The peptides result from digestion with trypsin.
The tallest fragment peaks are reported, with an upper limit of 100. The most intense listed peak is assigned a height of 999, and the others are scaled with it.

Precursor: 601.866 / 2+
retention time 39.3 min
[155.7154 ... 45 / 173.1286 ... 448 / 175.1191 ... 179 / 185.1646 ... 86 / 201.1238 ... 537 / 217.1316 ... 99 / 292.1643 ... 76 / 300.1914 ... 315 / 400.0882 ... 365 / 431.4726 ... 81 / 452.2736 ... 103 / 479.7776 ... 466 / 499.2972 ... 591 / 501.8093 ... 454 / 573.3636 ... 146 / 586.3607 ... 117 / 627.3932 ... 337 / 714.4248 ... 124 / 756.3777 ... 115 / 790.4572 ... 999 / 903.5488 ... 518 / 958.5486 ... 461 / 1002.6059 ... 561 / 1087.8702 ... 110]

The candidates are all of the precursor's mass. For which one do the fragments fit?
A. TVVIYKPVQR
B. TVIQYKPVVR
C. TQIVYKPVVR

A, which is TVVIYKPVQR. b and y ions that find a matching peak: 10 for A, 4 for B and 1 for C.

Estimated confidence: high
Annotated peaks: a2 = 173.1286; y1 = 175.1191; b2 = 201.1238; internal YK = 292.1643; b3 = 300.1914; y7(2+) = 452.2736; y4 = 499.2972; y8(2+) = 501.8093; y5 = 627.3932; y6 = 790.4572; y7 = 903.5488; y8 = 1002.6059